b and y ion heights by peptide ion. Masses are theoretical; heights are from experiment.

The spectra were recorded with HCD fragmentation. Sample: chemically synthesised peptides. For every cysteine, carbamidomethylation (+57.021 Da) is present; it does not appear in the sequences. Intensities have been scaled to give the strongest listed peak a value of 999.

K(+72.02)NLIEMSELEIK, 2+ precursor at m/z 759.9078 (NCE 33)
(147.113, 150) y1
(260.197, 186) y2
(315.166, 999) b2
(389.239, 113) y3
(428.250, 776) b3
(502.324, 171) y4
(541.334, 53) b4
(631.366, 50) y5
(670.377, 25) b5
(718.398, 168) y6
(849.439, 235) y7
(978.481, 646) y8
(1017.492, 17) b8
(1091.565, 416) y9
(1204.649, 276) y10
(1318.692, 117) y11

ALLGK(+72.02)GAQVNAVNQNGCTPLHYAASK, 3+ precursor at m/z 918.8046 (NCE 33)
(147.113, 198) y1
(185.128, 921) b2
(234.145, 257) y2
(298.213, 197) b3
(305.182, 225) y3
(338.674, 39) y6++
(355.234, 187) b4
(376.219, 369) y4
(443.743, 49) y8++
(494.267, 87) y9++
(539.282, 410) y5
(548.311, 41) b11++
(555.350, 170) b5
(612.372, 63) b6
(676.341, 355) y6
(683.409, 55) b7
(811.467, 80) b8
(886.478, 999) y8
(910.536, 115) b9
(987.526, 444) y9
(1024.579, 66) b10
(1095.616, 94) b11
(1100.532, 67) y21++
(1194.684, 43) b12
(1204.578, 162) y11
(1229.101, 245) y23++

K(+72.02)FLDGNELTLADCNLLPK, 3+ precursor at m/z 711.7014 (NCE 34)
(147.113, 152) y1
(244.166, 999) y2
(348.192, 264) b2
(357.250, 185) y3
(438.709, 76) b7++
(461.276, 208) b3
(470.334, 40) y4
(545.774, 124) b9++
(572.805, 23) y10++
(576.303, 155) b4
(584.377, 49) y5
(633.324, 51) b5
(747.367, 216) b6
(876.410, 473) b7
(989.494, 62) b8
(1090.542, 56) b9
(1389.690, 20) b12

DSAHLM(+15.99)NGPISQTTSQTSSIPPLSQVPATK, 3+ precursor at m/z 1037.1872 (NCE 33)
(147.113, 16) y1
(248.160, 43) y2
(319.198, 12) y3
(411.162, 35) b4
(416.250, 258) y4
(421.677, 13) b8++
(470.203, 19) b9++
(470.777, 39) y9++
(515.319, 30) y5
(519.303, 261) y10++
(524.246, 42) b5
(570.261, 13) b11++
(634.290, 24) b12++
(643.377, 17) y6
(671.282, 47) b6
(684.814, 34) b13++
(730.409, 62) y7
(785.325, 49) b7
(842.346, 65) b8
(893.407, 29) b17++
(940.546, 76) y9
(1037.599, 999) y10
(1052.483, 213) b10
(1139.515, 37) b11
(1150.683, 34) y11
(1237.715, 39) y12
(1267.574, 38) b12
(1324.747, 35) y13
(1368.621, 23) b13
(1469.669, 16) b14
(1556.701, 27) b15

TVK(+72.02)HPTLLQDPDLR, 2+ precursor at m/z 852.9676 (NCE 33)
(175.119, 152) y1
(201.123, 54) b2
(288.203, 587) y2
(401.239, 238) b3
(500.283, 605) y4
(538.298, 169) b4
(584.322, 30) y10++
(615.310, 34) y5
(652.852, 56) y11++
(743.368, 40) y6
(752.910, 36) y12++
(849.483, 22) b7
(856.452, 73) y7
(962.567, 32) b8
(969.536, 50) y8
(1070.584, 73) y9
(1090.625, 25) b9
(1167.637, 999) y10
(1205.652, 121) b10
(1304.696, 127) y11
(1417.732, 60) b12
(1504.812, 31) y12

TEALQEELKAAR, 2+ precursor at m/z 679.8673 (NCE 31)
(175.119, 999) y1
(231.098, 259) b2
(246.156, 272) y2
(302.135, 193) b3
(317.193, 388) y3
(415.219, 137) b4
(543.277, 136) b5
(592.812, 46) b11++
(672.320, 193) b6
(801.362, 39) b7
(816.457, 563) y7
(914.447, 94) b8
(1042.542, 59) b9
(1057.600, 9) y9

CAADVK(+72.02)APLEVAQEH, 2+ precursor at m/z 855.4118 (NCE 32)
(156.077, 339) y1
(285.119, 195) y2
(413.178, 165) y3
(461.735, 34) y8++
(484.215, 531) y4
(517.208, 19) b5
(583.283, 255) y5
(597.312, 3) y10++
(613.808, 49) b11++
(712.326, 105) y6
(825.410, 63) y7
(922.463, 999) y8
(993.500, 596) y9
(1127.540, 3) b10
(1193.616, 441) y10
(1292.684, 57) y11
(1407.711, 66) y12
(1478.749, 67) y13

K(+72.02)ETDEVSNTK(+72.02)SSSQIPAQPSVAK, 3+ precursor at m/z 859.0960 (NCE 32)
(147.113, 241) y1
(159.113, 12) y3++
(218.150, 79) y2
(317.218, 21) y3
(338.145, 13) b5++
(387.679, 17) b6++
(399.229, 266) y8++
(404.250, 11) y4
(431.195, 112) b7++
(455.771, 22) y9++
(501.303, 332) y5
(538.741, 97) b9++
(563.317, 52) y11++
(638.799, 178) b10++
(675.283, 128) b5
(682.315, 63) b11++
(700.399, 44) y7
(750.407, 10) y14++
(769.347, 13) b13++
(774.352, 170) b6
(797.452, 999) y8
(861.384, 50) b7
(889.918, 19) b15++
(910.536, 119) y9
(975.427, 112) b8
(1015.524, 3) y19++
(1038.594, 22) y10
(1076.474, 75) b9
(1086.519, 3) b19++
(1125.626, 37) y11
(1212.658, 4) y12
(1276.590, 26) b10
(1299.690, 46) y13
(1537.686, 33) b13
(1600.854, 2) y15
(1665.745, 24) b14
(1778.829, 12) b15

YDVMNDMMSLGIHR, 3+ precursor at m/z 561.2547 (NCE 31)
(175.119, 572) y1
(241.645, 62) y4++
(279.098, 817) b2
(298.187, 12) y5++
(312.178, 401) y2
(341.703, 58) y6++
(378.166, 281) b3
(407.224, 80) y7++
(425.262, 87) y3
(472.744, 144) y8++
(482.283, 993) y4
(509.206, 67) b4
(530.257, 58) y9++
(587.279, 171) y10++
(595.367, 280) y5
(623.249, 24) b5
(652.799, 170) y11++
(682.399, 999) y6
(702.333, 71) y12++
(738.276, 122) b6
(759.847, 42) y13++
(813.440, 570) y7
(869.317, 12) b7
(944.480, 214) y8
(1059.507, 136) y9
(1087.389, 4) b9
(1173.550, 315) y10
(1304.591, 71) y11

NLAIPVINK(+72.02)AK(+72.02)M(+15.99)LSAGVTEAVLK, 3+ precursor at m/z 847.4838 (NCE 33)
(147.113, 157) y1
(228.134, 694) b2
(299.171, 999) b3
(359.265, 89) y3
(412.255, 126) b4
(430.302, 70) y4
(660.393, 96) y6
(816.483, 180) y8
(887.520, 118) y9
(974.552, 177) y10
(1087.636, 118) y11
(1234.671, 146) y12